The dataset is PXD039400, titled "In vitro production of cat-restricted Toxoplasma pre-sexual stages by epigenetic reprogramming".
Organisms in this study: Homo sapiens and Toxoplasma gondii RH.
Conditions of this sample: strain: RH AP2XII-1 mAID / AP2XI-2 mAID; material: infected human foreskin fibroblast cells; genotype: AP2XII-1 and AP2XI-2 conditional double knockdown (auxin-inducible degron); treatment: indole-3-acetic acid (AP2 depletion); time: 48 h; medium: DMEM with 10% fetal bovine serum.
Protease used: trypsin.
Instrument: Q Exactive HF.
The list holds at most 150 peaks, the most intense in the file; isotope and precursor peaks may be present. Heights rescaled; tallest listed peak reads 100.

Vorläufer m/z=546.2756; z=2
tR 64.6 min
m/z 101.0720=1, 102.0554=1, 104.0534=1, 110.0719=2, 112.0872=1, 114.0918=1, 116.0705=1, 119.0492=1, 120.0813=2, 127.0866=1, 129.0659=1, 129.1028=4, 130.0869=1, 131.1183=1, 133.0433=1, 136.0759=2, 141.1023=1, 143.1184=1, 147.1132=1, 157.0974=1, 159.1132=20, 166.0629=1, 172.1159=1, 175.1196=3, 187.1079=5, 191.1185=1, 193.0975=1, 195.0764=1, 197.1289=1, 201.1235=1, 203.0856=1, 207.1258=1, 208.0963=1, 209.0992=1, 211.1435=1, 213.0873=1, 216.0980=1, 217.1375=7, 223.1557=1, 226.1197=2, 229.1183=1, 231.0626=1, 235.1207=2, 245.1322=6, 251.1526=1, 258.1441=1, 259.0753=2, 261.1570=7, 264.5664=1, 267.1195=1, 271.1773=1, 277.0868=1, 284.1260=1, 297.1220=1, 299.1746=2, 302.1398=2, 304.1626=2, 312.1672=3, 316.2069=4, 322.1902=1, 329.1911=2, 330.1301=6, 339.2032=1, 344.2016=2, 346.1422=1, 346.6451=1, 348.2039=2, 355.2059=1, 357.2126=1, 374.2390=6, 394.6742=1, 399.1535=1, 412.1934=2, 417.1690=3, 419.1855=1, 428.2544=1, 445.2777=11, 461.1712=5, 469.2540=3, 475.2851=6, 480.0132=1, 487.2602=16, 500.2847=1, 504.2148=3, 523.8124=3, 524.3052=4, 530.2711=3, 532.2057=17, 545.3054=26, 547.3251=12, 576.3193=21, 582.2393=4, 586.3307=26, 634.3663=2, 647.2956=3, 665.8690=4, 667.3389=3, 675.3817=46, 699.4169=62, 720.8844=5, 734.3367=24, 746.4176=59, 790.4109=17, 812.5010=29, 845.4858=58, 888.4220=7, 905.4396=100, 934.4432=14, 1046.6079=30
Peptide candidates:
#1 SVDDVMALNK (prob. 99%)
PTMs: none
Calculated mass: 1090.5329 Da
Precursor error: +3.5 ppm
Cleavages seen: 8 of 9
Species: Toxoplasma gondii
Order taken from the database: S1-V2
Ion assignments:
ion	m/z
y1	147.1132
y2	261.1570
y3	374.2390
y4	445.2777
y5	576.3193
y6	675.3817
y7	790.4109
y8	905.4396
b2	187.1079
b3	302.1398
b4	417.1690
y1-H2O	129.1028
y1-NH3	130.0869
y3-NH3	357.2126
y4-NH3	428.2544
y8-NH3	888.4220
b3-H2O	284.1260
b4-H2O	399.1535
a2	159.1132
int. ALN	299.1746
int. VDD	330.1301
int. DVM	346.1422
int. DDVM	461.1712
Imm-M	104.0534